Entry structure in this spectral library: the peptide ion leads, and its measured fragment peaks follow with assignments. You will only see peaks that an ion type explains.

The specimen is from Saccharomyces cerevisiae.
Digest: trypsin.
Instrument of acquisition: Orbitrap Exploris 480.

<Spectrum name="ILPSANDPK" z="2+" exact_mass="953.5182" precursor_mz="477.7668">
<masses>101.107 129.102 147.113 157.098 185.092 199.180 226.154 227.176 238.119 244.165 256.130 301.116 359.189 364.682 370.174 388.147 485.198 544.274 631.305 710.345 711.328 728.356</masses>
<heights>2 12 8 3 7 51 9 12 4 89 4 3 2 19 6 7 100 8 23 3 2 72</heights>
<assignment>"imm K" "y1-H2O+" "y1+" "internal PS-CO" "internal PS" "a2+" "y2-H2O+" "b2+" "internal PSA-H2O" "y2+" "internal PSA" "internal AND" "y3+" "y7++" "internal PSAN" "internal SAND" "internal PSAND" "y5+" "y6+" "y7-H2O+" "y7-NH3+" "y7+"</assignment>
</Spectrum>
Posterior probability: 99%

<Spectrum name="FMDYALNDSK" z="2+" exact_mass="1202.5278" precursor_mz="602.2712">
<masses>104.053 120.081 129.102 130.086 136.076 147.113 185.128 207.113 216.136 228.136 230.078 234.145 235.109 247.075 251.122 279.118 299.174 343.159 349.170 350.136 394.143 410.141 446.191 463.216 481.177 576.299 647.339 810.397 907.425 908.408 925.426 1056.471</masses>
<heights>9 100 20 4 10 11 4 3 4 3 3 18 4 7 89 7 3 4 12 20 21 3 8 32 3 28 35 30 5 4 74 17</heights>
<assignment>"imm M" "imm F" "y1-H2O+" "y1-NH3+" "imm Y" "y1+" "internal AL" "internal YA-CO" "y2-H2O+" "internal LN" "internal ND" "y2+" "internal YA" "internal MD" "a2+" "b2+" "internal ALN" "internal LND" "y3+" "internal DYA" "b3+" "internal MDY" "y4-NH3+" "y4+" "internal MDYA" "y5+" "y6+" "y7+" "y8-H2O+" "y8-NH3+" "y8+" "y9+"</assignment>
</Spectrum>
Posterior probability: 99%